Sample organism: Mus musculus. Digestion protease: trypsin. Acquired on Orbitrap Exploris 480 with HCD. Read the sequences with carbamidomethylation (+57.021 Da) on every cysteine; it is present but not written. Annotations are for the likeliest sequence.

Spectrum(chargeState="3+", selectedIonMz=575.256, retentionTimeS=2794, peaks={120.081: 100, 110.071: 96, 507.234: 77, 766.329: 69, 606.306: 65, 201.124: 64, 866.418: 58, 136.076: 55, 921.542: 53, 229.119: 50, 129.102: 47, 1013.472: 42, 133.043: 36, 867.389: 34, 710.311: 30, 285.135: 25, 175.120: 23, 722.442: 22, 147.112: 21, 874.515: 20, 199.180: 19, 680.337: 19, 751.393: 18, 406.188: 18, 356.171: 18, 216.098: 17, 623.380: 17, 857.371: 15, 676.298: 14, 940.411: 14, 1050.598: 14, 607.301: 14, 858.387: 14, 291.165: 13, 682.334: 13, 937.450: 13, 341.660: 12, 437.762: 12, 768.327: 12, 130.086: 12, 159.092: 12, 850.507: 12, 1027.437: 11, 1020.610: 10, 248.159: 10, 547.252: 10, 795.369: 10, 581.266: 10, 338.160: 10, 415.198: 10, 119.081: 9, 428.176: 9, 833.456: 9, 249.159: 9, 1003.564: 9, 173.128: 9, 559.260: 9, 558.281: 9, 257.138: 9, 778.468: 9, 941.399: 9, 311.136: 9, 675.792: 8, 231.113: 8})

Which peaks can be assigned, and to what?
immonium H at 110.071 | immonium F at 120.081 | immonium C(cam) at 133.043 | y(1) at 175.120 | b(3)-H2O at 338.160 | b(3) at 356.171 | y(3) at 406.188 | y(4) at 507.234 | y(5) at 606.306 | y(11)-H2O^2+ at 675.792 | b(6) at 710.311 | y(6) at 766.329 | b(7) at 857.371 | y(7) at 867.389 | b(8)-H2O at 940.411

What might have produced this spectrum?
  AFHPPCFTCVTCAR: secure, 99%

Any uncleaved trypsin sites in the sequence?
No missed cleavages.

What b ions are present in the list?
b3, b6 and b7.

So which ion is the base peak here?
Ion immonium F is the peak at m/z 120.081: the immonium ion of phenylalanine.

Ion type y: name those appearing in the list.
y1, y3, y4, y5, y6 and y7.